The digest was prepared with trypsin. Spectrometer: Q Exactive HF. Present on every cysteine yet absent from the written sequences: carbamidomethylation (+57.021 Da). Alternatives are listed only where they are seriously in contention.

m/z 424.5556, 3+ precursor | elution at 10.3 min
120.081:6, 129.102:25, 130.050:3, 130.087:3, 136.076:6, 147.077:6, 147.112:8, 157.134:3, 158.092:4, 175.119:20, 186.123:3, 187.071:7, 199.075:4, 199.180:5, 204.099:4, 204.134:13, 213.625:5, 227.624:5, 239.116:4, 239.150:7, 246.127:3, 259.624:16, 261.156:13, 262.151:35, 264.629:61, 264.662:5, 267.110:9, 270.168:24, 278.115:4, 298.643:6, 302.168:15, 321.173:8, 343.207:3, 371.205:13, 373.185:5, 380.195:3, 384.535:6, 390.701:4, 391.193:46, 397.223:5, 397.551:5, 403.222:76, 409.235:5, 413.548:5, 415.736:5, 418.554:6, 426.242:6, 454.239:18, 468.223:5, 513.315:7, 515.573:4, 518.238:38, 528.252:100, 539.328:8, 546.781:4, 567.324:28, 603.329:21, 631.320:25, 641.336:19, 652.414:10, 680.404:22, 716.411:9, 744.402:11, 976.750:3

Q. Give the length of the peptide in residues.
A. 10 residues.

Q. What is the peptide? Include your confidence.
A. VRDM(+15.99)IIHESR
Confidence: 0.99

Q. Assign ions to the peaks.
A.
175.119,y1
262.151,y2
391.193,y3
528.252,y4
264.629,y4++
641.336,y5
321.173,y5++
371.205,b3
518.238,b4
259.624,b4++
631.320,b5
744.402,b6
158.092,y1-NH3
373.185,y3-H2O
239.150,b2-NH3
454.239,b4-CH4SO
567.324,b5-CH4SO
680.404,b6-CH4SO
343.207,a3
603.329,a5
716.411,a6
403.222,parent-CH4SO+++
418.554,parent-H2O+++
267.110,int. HE
380.195,int. IHE

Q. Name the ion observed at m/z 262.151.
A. The ion y2 accounts for m/z 262.151: the last 2 residues (SR), charge 1+.